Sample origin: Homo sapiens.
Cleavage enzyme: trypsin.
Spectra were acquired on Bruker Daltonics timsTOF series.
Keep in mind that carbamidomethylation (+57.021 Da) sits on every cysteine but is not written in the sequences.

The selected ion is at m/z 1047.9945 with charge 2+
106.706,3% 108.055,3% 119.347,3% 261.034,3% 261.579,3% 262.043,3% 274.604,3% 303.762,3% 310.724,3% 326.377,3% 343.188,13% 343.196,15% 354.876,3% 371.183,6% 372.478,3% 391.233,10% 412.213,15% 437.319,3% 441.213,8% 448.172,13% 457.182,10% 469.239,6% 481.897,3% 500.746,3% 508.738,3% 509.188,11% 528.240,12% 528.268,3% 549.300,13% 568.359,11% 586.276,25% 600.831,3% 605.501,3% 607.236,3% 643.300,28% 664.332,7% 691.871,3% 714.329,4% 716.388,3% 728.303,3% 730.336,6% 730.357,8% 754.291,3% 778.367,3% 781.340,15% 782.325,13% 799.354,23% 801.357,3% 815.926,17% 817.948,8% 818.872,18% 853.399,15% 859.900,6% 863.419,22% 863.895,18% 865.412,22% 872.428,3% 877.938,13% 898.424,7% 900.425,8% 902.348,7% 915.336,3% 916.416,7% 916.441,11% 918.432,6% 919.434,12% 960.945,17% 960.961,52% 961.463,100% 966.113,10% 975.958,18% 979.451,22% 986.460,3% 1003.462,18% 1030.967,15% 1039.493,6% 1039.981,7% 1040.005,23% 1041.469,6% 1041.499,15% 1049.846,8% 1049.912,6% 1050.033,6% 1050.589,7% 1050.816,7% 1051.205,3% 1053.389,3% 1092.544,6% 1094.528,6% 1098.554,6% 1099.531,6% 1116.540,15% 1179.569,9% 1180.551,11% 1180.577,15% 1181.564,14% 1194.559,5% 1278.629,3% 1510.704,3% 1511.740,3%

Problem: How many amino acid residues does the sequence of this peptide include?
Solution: Its length is 21 residues.

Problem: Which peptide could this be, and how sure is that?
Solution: SSPVSQGSSVSLNSNDSAMLK (99%)

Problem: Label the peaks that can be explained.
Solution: 391.23: y3+, 412.21: int(PVSQ), 469.24: int(PVSQG), 549.30: y5+, 586.28: b6+, 643.30: b7+, 664.33: y6+, 730.34: b8+, 778.37: y7+, 799.35: b9-H2O+, 865.41: y8+, 898.42: b10-H2O+, 916.44: b10+, 960.96: y19++, 961.46: y19++ isotope, 979.45: y9+, 986.46: b11-NH3+, 1003.46: b11+, 1039.49: parent-NH3++, 1092.54: y10+, 1098.55: b12-H2O+, 1099.53: b12-NH3+, 1116.54: b12+, 1179.57: y11+, 1278.63: y12+